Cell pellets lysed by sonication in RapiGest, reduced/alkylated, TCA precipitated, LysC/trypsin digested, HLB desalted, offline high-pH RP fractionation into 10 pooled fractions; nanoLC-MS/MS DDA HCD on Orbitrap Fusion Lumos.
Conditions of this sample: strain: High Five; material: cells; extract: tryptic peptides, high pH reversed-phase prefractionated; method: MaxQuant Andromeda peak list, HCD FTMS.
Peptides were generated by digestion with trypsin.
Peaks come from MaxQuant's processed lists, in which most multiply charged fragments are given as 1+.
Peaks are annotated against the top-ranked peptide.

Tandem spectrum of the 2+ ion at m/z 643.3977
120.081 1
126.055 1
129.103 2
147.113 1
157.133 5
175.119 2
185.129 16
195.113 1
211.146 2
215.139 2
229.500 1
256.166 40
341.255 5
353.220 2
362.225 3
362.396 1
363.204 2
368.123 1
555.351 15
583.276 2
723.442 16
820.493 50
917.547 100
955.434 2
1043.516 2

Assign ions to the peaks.
917.547,y9
820.493,y8
256.166,b3
185.129,b2
723.442,y7
555.351,y5
157.133,a2
362.225,y7^2+
363.204,PPPA internal
211.146,LP internal
353.220,y7-H2O^2+
129.103,y1-H2O
215.139,TI internal
147.113,y1
195.113,PP internal

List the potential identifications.
LAALPPPAPPTIK (99%)

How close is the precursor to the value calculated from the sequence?
Using the theoretical m/z of 643.3976, one obtains an error of +0.2 ppm.

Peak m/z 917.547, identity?
m/z 917.547: y9, the last 9 residues (PPPAPPTIK), charge 1+.

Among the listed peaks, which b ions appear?
b2 and b3.

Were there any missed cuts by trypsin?
No site was missed.